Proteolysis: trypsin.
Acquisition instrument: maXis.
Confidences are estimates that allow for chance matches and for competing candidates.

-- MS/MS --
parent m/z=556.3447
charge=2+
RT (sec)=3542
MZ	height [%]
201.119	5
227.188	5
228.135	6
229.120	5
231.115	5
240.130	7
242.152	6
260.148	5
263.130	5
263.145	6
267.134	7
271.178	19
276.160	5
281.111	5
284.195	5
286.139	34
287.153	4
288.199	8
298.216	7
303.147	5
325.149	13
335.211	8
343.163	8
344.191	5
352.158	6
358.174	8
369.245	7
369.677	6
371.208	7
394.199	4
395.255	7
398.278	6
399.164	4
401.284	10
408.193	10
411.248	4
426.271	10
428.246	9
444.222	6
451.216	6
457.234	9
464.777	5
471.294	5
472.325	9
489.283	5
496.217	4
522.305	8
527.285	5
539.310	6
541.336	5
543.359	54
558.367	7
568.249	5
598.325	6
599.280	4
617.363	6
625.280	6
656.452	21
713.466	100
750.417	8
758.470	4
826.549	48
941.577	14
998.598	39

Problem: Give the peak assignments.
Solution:
288.199  y2 +LR
401.284  y3 +I
472.325  y4 +A
543.359  y5 +A
656.452  y6 +L
713.466  y7 +G
826.549  y8 +L
941.577  y9 +D
471.294  y9++
998.598  y10 +G
286.139  b3 +IGD
271.178  y2-NH3
229.120  int(DL)
242.152  int(GLA)
284.195  int(LGL)
343.163  int(GDLG)

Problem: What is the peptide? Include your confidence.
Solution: IGDLGLAAILR
How sure: 99%

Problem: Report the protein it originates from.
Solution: Probable serine/threonine-protein kinase WNK5 (WNK5, Q9SCU5), residues 170 to 180 (shared; other genes: 7).